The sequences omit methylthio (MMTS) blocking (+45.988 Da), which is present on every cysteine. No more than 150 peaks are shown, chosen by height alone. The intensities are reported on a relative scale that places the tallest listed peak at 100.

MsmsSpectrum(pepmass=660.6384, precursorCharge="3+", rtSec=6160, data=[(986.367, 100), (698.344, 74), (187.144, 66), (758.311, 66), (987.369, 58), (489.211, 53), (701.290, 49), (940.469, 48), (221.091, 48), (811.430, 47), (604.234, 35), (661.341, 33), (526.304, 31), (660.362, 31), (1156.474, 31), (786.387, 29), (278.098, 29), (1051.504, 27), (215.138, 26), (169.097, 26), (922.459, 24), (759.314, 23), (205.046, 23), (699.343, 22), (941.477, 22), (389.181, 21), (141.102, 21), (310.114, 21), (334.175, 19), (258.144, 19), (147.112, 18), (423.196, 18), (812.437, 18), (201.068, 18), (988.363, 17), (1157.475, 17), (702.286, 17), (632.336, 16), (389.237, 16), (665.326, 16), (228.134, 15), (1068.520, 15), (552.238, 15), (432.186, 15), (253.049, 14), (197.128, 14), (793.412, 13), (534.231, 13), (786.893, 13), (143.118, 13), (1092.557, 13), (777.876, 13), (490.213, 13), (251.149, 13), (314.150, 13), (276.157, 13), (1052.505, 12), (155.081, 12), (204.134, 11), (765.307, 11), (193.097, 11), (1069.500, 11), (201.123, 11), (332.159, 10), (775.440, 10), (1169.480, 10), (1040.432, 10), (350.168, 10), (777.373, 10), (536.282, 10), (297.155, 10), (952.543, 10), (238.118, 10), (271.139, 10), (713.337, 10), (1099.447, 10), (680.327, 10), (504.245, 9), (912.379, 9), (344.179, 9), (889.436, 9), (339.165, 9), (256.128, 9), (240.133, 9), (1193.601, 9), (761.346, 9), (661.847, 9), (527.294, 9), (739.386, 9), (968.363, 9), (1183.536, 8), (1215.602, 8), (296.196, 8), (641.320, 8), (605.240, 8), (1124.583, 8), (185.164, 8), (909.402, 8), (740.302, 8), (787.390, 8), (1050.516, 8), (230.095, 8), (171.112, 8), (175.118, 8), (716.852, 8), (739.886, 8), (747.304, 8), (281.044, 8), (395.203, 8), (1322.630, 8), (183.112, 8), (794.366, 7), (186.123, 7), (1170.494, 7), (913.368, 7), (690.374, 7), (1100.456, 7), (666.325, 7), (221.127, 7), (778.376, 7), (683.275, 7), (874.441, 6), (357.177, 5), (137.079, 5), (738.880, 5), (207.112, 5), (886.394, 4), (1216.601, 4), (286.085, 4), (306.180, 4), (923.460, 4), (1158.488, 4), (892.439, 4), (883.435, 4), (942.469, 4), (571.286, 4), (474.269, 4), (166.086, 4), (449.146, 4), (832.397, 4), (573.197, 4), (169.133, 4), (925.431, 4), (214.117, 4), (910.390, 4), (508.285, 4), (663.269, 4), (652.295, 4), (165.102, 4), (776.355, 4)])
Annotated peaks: 147.112 [y1], 276.157 [y2], 389.237 [y3], 526.304 [y4], 641.320 [y5], 698.344 [y6], 811.430 [y7], 940.469 [y8], 1068.520 [y9], 1215.602 [y10], 786.387 [y14++], 281.044 [b2], 765.307 [b7], 912.379 [b8], 1040.432 [b9], 1169.480 [b10], 258.144 [y2-H2O], 508.285 [y4-H2O], 680.327 [y6-H2O], 793.412 [y7-H2O], 922.459 [y8-H2O], 1050.516 [y9-H2O], 1051.504 [y9-NH3], 777.373 [y14-H2O++], 777.876 [y14-NH3++], 747.304 [b7-H2O], 253.049 [a2], 238.118 [internal PGT-H2O], 256.128 [internal PGT], 310.114 [internal GDH], 332.159 [internal TTF-H2O], 350.168 [internal TTF], 357.177 [internal PGTT], 423.196 [internal LGDH], 504.245 [internal PGTTF], 699.343 [y6 isotope], 778.376 [y14-NH3++ isotope], 786.893 [y14++ isotope], 787.390 [y14++ 2nd isotope], 812.437 [y7 isotope], 923.460 [y8-H2O isotope], 941.477 [y8 isotope], 1052.505 [y9-NH3 isotope], 1216.601 [y10 isotope]
Match: MCKPGTTFQELGDHIEK (confidence 0.99)
Mods: only the fixed ones
Source protein: Methionine aminopeptidase 1 (MAP1, Q01662)
Protein positions: 262-278
Species: Saccharomyces cerevisiae
Measured neutral mass: 1978.893 Da
Residues the ladder does not order: M1-C2, P4-T7

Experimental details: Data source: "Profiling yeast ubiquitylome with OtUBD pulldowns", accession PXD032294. Species of origin: Saccharomyces cerevisiae. Sample details: material: whole cell lysate, affinity pulldown eluate; medium: YPD; time: mid-exponential phase. The digesting enzyme was trypsin. Mass spectrometer used: Q Exactive.